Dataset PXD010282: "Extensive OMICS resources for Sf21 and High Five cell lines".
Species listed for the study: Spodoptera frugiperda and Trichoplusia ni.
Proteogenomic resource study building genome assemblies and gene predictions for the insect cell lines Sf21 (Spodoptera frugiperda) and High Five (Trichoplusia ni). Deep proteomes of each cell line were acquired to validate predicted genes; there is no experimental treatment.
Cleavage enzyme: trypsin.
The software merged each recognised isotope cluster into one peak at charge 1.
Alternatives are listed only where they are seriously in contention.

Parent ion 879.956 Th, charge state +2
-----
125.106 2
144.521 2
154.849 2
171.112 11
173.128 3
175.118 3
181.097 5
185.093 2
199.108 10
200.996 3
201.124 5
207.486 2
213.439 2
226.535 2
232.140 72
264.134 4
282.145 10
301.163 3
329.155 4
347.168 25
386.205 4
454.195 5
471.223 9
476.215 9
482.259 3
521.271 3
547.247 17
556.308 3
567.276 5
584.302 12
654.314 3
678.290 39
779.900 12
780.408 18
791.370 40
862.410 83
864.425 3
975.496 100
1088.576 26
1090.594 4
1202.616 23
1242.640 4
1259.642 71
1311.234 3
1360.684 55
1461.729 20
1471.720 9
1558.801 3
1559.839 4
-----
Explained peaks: 171.11 int(PT-CO) | 173.13 a2 | 175.12 y1 | 181.10 int(PT-H2O) | 185.09 int(SP) | 199.11 int(PT) | 201.12 b2 | 232.14 y2 | 329.16 y3-H2O | 347.17 y3 | 386.21 int(TGNL) | 471.22 int(PTTGN) | 476.22 y4 | 482.26 b5-H2O | 547.25 y5 | 584.30 int(PTTGNL) | 654.31 b7-NH3 | 678.29 y6 | 779.90 y15^2 | 780.41 y15^2+i | 791.37 y7 | 862.41 y8 | 975.50 y9 | 1088.58 y10 | 1202.62 y11 | 1259.64 y12 | 1360.68 y13 | 1461.73 y14 | 1558.80 y15
Matches:
- LSPTTGNLLALMAEN(deam)GR, almost certain, 99%
PTMs: deamidation on N15
Molecular formula: C74H127N21O26S
Matched intensity: 90%
Backbone bonds with an ion: 15 of 16
From protein: Oligomycin sensitivity conferral protein (LOC113498303, A0A7E5W0L8)
Protein's organism: Trichoplusia ni
Measured neutral mass: 1757.897 Da